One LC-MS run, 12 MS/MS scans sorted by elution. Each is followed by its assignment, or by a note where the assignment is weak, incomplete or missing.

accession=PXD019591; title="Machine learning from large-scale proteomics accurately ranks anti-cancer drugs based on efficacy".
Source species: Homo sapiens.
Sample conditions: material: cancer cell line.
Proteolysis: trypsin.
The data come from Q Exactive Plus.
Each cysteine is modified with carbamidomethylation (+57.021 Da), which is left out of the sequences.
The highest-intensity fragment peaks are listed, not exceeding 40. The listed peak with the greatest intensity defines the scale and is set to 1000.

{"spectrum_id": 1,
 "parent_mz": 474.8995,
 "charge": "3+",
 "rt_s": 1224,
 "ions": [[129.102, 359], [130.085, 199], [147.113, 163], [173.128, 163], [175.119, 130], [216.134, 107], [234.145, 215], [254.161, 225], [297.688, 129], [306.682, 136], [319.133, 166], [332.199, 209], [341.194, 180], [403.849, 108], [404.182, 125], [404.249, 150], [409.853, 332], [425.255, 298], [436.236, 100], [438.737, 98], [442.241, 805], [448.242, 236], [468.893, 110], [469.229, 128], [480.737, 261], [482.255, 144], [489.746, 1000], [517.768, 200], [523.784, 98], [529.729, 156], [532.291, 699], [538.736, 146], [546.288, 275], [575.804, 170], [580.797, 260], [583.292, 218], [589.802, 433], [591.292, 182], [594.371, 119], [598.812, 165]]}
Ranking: {"RPSRPS[Phospho]NSNISK": "weak, 40%", "RPSRPSNS[Phospho]NISK": "very weak, 35%", "RPS[Phospho]RPSNSNISK": "very weak, 15%"}
Protein: Putative ATP-dependent RNA helicase DHX57 (DHX57, Q6P158)
Assignments for the first candidate: 129.102 [y1-H2O]; 130.085 [y1-NH3]; 147.113 [y1]; 216.134 [y2-H2O]; 234.145 [y2]; 254.161 [b2]; 341.194 [b3]; 442.241 [prec-H3PO4^3]; 468.893 [prec-H2O^3]; 469.229 [prec-NH3^3]; 489.746 [b9-H3PO4^2]; 529.729 [b9-H2O^2]; 538.736 [b9^2]; 546.288 [b10-H3PO4^2]; 589.802 [b11-H3PO4^2]

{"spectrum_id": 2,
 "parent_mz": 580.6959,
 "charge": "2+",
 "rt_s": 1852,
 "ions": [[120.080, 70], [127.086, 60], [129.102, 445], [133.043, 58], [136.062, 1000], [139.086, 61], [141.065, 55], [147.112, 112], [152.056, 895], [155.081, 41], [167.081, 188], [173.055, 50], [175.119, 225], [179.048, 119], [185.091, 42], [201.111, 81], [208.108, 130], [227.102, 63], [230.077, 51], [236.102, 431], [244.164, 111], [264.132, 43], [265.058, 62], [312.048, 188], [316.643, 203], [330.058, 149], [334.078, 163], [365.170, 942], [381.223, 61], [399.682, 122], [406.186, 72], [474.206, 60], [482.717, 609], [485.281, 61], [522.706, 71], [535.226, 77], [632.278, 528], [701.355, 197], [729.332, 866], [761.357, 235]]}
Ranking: {"S[Phospho]PS[Phospho]PPEACR": "very strong, 99%"}
Calculated mass: 1159.3770 Da
Error: +0.2 ppm
Protein: Interferon regulatory factor 8 (IRF8, Q02556)
Assignments: 133.043 [immonium C(cam)]; 167.081 [b2-H3PO4]; 175.119 [y1]; 265.058 [b2]; 316.643 [y5^2]; 334.078 [b3-H3PO4]; 365.170 [y6^2]; 399.682 [y7-H3PO4^2]; 406.186 [y3]; 535.226 [y4]; 632.278 [y5]; 729.332 [y6]

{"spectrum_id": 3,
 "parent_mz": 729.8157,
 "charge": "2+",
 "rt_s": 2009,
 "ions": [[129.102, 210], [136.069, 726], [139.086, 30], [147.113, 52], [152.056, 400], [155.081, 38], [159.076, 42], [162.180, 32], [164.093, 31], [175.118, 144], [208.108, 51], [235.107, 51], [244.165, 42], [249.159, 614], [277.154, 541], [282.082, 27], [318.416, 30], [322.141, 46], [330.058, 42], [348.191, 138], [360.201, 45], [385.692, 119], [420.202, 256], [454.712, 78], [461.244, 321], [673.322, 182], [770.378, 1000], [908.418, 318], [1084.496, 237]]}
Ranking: {"IYASSS[Phospho]PPDTGQR": "moderate, 80%", "IYAS[Phospho]SSPPDTGQR": "very weak, 10%", "IYASS[Phospho]SPPDTGQR": "very weak, 5%"}
Protein: 5'-AMP-activated protein kinase subunit gamma-2 (PRKAG2, Q9UGJ0)
Assignments for the first candidate: 159.076 [int(AS)]; 175.118 [y1]; 235.107 [int(YA)]; 249.159 [a2]; 277.154 [b2]; 322.141 [int(YAS)]; 348.191 [b3]; 360.201 [y3]; 385.692 [y7^2]; 420.202 [y8-H3PO4^2]; 461.244 [y4]; 673.322 [y6]; 770.378 [y7]; 1084.496 [y11-H3PO4]

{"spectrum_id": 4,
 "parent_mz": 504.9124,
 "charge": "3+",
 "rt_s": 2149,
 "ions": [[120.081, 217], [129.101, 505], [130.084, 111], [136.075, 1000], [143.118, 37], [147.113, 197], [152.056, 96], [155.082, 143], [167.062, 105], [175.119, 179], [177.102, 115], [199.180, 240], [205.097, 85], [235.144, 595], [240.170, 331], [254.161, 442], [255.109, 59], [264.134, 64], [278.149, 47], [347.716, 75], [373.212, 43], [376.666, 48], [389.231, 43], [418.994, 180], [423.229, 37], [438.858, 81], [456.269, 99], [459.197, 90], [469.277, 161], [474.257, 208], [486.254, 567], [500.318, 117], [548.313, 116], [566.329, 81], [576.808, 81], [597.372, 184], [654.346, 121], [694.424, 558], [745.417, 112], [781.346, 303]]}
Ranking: {"YVGFGNT[Phospho]PPPQKK": "very strong, 98%"}
Calculated mass: 1511.7174 Da
Error: -1.3 ppm
Protein: ADP-ribosylation factor GTPase-activating protein 1 (ARFGAP1, Q8N6T3)
Assignments: 120.081 [immonium F]; 129.101 [y1-H2O]; 130.084 [y1-NH3]; 136.075 [immonium Y]; 147.113 [y1]; 177.102 [int(GF-CO)]; 205.097 [int(GF)]; 235.144 [a2]; 347.716 [y6^2]; 389.231 [y7-H3PO4^2]; 500.318 [y4]; 576.808 [y11-H3PO4^2]; 597.372 [y5]; 694.424 [y6]

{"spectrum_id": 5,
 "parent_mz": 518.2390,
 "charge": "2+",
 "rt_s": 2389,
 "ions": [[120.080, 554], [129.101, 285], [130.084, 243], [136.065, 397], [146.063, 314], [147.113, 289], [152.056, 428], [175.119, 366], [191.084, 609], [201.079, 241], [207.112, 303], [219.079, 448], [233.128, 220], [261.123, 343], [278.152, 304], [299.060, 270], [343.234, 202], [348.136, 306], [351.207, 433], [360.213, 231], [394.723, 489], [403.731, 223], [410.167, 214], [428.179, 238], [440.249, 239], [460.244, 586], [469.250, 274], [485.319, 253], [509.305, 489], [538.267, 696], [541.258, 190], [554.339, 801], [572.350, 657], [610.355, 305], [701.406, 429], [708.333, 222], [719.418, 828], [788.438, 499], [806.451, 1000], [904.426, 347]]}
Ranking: {"MSFSS[Phospho]LKR": "strong, 90%", "MSFS[Phospho]SLKR": "very weak, 5%"}
Calculated mass: 1034.4620 Da
Error: +1.4 ppm
Protein: Merlin (NF2, P35240)
Assignments for the first candidate: 120.080 [immonium F]; 175.119 [y1]; 191.084 [a2]; 219.079 [b2]; 348.136 [b3-H2O]; 360.213 [y6-H3PO4^2]; 403.731 [y7-H3PO4^2]; 469.250 [prec-H3PO4^2]; 485.319 [y4-H3PO4]; 572.350 [y5-H3PO4]; 719.418 [y6-H3PO4]; 806.451 [y7-H3PO4]; 904.426 [y7]

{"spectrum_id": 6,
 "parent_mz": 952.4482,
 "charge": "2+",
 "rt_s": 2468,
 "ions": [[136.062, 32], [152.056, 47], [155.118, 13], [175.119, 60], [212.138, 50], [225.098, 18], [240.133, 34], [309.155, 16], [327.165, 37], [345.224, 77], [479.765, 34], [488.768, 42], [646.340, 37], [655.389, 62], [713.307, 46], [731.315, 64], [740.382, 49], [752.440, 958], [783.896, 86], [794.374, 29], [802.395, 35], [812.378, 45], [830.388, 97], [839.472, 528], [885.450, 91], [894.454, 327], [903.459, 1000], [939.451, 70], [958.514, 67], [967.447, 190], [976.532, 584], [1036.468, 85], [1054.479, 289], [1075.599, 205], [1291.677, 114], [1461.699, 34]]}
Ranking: {"GS[Phospho]ISSTSEVHSPPNVGLR": "strong, 90%", "GSIS[Phospho]STSEVHSPPNVGLR": "very weak, 10%"}
Calculated mass: 1902.8837 Da
Error: -1.0 ppm
Protein: PH-interacting protein (PHIP, Q8WWQ0)
Assignments for the first candidate: 175.119 [y1]; 225.098 [int(HS)]; 240.133 [b3-H3PO4]; 309.155 [int(PPN)]; 327.165 [b4-H3PO4]; 345.224 [y3]; 479.765 [y9-H2O^2]; 488.768 [y9^2]; 646.340 [y12^2]; 655.389 [y6]; 731.315 [b8-H3PO4]; 740.382 [y14^2]; 752.440 [y7]; 783.896 [y15^2]; 830.388 [b9-H3PO4]; 839.472 [y8]; 903.459 [prec-H3PO4^2]; 958.514 [y9-H2O]; 967.447 [b10-H3PO4]; 976.532 [y9]; 1054.479 [b11-H3PO4]; 1075.599 [y10]; 1291.677 [y12]; 1461.699 [b15-H3PO4]

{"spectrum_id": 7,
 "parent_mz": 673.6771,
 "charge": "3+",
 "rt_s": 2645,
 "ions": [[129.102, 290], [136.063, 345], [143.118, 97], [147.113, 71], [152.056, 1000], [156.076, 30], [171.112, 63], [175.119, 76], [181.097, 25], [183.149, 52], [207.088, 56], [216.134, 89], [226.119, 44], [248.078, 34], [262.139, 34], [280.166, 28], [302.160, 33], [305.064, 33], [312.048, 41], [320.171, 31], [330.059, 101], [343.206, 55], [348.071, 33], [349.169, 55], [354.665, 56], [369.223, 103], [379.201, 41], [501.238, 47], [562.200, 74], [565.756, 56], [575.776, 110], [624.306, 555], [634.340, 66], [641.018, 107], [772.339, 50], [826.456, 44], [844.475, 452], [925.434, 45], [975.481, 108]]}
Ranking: {"HS[Phospho]ISGPISTSKPLTALSDK": "strong, 95%"}
Calculated mass: 2018.0085 Da
Error: +0.5 ppm
Protein: Cytospin-A (SPECC1L, Q69YQ0)
Assignments: 129.102 [y1-H2O]; 147.113 [y1]; 207.088 [b2-H3PO4]; 262.139 [y2]; 305.064 [b2]; 320.171 [b3-H3PO4]; 349.169 [y3]; 562.200 [b5]; 634.340 [y6]; 641.018 [prec-H3PO4^3]; 772.339 [b7]; 844.475 [y8]

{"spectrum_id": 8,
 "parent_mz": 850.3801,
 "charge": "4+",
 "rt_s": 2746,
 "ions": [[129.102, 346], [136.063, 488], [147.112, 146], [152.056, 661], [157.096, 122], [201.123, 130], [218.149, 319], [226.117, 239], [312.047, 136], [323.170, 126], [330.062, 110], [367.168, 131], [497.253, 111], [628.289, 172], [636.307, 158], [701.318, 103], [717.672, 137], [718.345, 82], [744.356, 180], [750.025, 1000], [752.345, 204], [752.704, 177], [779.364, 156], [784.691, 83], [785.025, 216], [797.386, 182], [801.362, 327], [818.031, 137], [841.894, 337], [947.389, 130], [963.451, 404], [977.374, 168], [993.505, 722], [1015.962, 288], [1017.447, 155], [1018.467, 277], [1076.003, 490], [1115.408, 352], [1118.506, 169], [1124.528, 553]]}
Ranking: {"TQHSS[Phospho]LDQSSPPQSGVSTSYNHPVLGMYDAK": "very weak, 35%", "TQHS[Phospho]SLDQSSPPQSGVSTSYNHPVLGMYDAK": "very weak, 30%", "TQHSSLDQSS[Phospho]PPQSGVSTSYNHPVLGMYDAK": "very weak, 15%", "TQHSSLDQS[Phospho]SPPQSGVSTSYNHPVLGMYDAK": "very weak, 5%"}
Protein: Histone deacetylase 4 (HDAC4, P56524)
Assignments for the first candidate: 129.102 [y1-H2O]; 147.112 [y1]; 157.096 [int(GV)]; 201.123 [y2-NH3]; 218.149 [y2]; 226.117 [int(PQ)]; 323.170 [int(PPQ)]; 367.168 [b3]; 497.253 [y9^2]; 636.307 [b6-H3PO4]; 717.672 [y20^3]; 750.025 [y21^3]; 779.364 [y7-H2O]; 797.386 [y7]; 841.894 [y15^2]; 963.451 [y18^2]; 977.374 [b8]; 993.505 [y9]; 1018.467 [y19-H2O^2]; 1076.003 [y20^2]; 1124.528 [y21^2]

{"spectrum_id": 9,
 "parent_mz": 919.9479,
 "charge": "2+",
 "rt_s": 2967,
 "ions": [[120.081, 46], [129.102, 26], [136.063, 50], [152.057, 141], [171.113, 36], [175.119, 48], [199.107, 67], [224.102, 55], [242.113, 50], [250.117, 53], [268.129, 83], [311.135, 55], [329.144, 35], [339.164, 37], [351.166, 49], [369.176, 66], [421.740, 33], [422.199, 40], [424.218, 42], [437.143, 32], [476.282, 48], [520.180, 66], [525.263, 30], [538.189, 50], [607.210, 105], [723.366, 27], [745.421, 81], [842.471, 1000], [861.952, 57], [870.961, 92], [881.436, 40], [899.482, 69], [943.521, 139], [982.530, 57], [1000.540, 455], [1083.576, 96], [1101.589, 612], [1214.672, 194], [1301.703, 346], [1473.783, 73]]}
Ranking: {"TPS[Phospho]TASLTGTPPTASLTR": "strong, 90%", "T[Phospho]PSTASLTGTPPTASLTR": "very weak, 5%"}
Calculated mass: 1837.8823 Da
Error: -0.6 ppm
Protein: Uncharacterized protein DKFZp434B061 (Q9UF83)
Assignments for the first candidate: 171.113 [a2]; 175.119 [y1]; 199.107 [b2]; 268.129 [b3-H3PO4]; 369.176 [b4-H3PO4]; 437.143 [int(PS[Phospho]TA)]; 476.282 [y4]; 520.180 [b5-H2O]; 538.189 [b5]; 607.210 [b6-H2O]; 745.421 [y7]; 842.471 [y8]; 870.961 [prec-H3PO4^2]; 943.521 [y9]; 982.530 [y10-H2O]; 1000.540 [y10]; 1083.576 [y11-H2O]; 1101.589 [y11]; 1214.672 [y12]; 1301.703 [y13]; 1473.783 [y15]

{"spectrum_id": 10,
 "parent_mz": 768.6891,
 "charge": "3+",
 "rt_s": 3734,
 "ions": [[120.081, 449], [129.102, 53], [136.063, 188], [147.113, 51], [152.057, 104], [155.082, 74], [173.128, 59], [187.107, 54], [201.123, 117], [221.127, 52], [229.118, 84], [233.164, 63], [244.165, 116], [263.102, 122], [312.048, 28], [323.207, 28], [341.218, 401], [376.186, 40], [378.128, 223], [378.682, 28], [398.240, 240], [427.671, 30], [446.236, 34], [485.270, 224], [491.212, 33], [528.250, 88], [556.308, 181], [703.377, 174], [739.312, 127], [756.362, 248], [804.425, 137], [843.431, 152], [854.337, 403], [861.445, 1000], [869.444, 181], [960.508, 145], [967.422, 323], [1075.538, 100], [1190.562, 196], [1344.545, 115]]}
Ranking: {"SSRS[Phospho]QLDLFDDVGTFASGPPK": "weak, 50%", "SS[Phospho]RSQLDLFDDVGTFASGPPK": "weak, 40%", "S[Phospho]SRSQLDLFDDVGTFASGPPK": "very weak, 10%"}
Protein: ADP-ribosylation factor GTPase-activating protein 2 (ARFGAP2, Q8N6H7)
Assignments for the first candidate: 120.081 [immonium F]; 129.102 [y1-H2O]; 147.113 [y1]; 155.082 [int(GP)]; 201.123 [int(LD-CO)]; 229.118 [int(LD)]; 244.165 [y2]; 263.102 [int(FD)]; 323.207 [y3-H2O]; 341.218 [y3]; 376.186 [int(DLF)]; 378.128 [int(FDD)]; 378.682 [b7-H3PO4^2]; 398.240 [y4]; 427.671 [b7^2]; 485.270 [y5]; 491.212 [int(DLFD)]; 528.250 [b5-H3PO4]; 556.308 [y6]; 703.377 [y7]; 739.312 [b6]; 756.362 [b7-H3PO4]; 804.425 [y8]; 843.431 [y9-H2O]; 854.337 [b7]; 861.445 [y9]; 869.444 [b8-H3PO4]; 960.508 [y10]; 967.422 [b8]; 1075.538 [y11]; 1190.562 [y12]; 1344.545 [b11]

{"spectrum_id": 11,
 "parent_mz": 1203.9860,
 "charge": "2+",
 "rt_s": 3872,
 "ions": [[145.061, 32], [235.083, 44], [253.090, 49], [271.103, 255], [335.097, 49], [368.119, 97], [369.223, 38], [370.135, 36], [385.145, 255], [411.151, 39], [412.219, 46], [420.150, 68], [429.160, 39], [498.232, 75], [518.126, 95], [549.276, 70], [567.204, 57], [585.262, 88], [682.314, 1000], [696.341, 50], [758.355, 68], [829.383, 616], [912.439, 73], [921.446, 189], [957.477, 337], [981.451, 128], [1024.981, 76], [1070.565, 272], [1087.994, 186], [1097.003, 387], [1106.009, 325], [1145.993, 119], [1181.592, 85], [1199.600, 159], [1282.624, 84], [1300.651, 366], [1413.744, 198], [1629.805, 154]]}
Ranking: {"SGSS[Phospho]S[Phospho]PDSEITELKFPSINHD": "weak, 45%", "SGS[Phospho]SS[Phospho]PDSEITELKFPSINHD": "very weak, 35%", "SGS[Phospho]S[Phospho]SPDSEITELKFPSINHD": "very weak, 15%"}
Protein: CTP synthase 1 (CTPS1, P17812)
Assignments for the first candidate: 145.061 [b2]; 253.090 [y2-H2O]; 271.103 [y2]; 368.119 [y3-NH3]; 385.145 [y3]; 412.219 [int(PSIN)]; 429.160 [int(PDSE)]; 498.232 [y4]; 549.276 [int(PSINH)]; 585.262 [y5]; 682.314 [y6]; 829.383 [y7]; 912.439 [y16-H2O^2]; 921.446 [y16^2]; 957.477 [y8]; 1070.565 [y9]; 1181.592 [y10-H2O]; 1199.600 [y10]; 1300.651 [y11]; 1413.744 [y12]; 1629.805 [y14]

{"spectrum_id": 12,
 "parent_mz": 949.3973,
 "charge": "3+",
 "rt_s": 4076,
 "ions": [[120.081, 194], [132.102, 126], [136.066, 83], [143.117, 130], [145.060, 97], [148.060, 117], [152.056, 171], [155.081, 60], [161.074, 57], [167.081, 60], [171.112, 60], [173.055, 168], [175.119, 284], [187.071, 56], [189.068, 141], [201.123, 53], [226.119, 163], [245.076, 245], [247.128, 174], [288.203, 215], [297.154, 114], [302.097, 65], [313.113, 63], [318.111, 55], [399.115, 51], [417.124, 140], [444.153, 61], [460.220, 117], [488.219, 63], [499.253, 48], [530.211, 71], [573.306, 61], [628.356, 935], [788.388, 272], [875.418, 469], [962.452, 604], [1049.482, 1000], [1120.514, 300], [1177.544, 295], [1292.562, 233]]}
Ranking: {"GMEGLIS[Phospho]PTEAMGNSNGASSSCPGWLR": "moderate, 80%", "GMEGLISPTEAMGNS[Phospho]NGASSSCPGWLR": "very weak, 5%"}
Protein: Serine/threonine-protein kinase Nek9 (NEK9, Q8TD19)
Assignments for the first candidate: 143.117 [int(GL-CO)]; 155.081 [int(PG)]; 161.074 [a2]; 171.112 [int(GL)]; 175.119 [y1]; 187.071 [int(EG)]; 189.068 [b2]; 288.203 [y2]; 318.111 [b3]; 460.220 [a5]; 488.219 [b5]; 628.356 [y5]; 788.388 [y6]; 875.418 [y7]; 962.452 [y8]; 1049.482 [y9]; 1120.514 [y10]; 1177.544 [y11]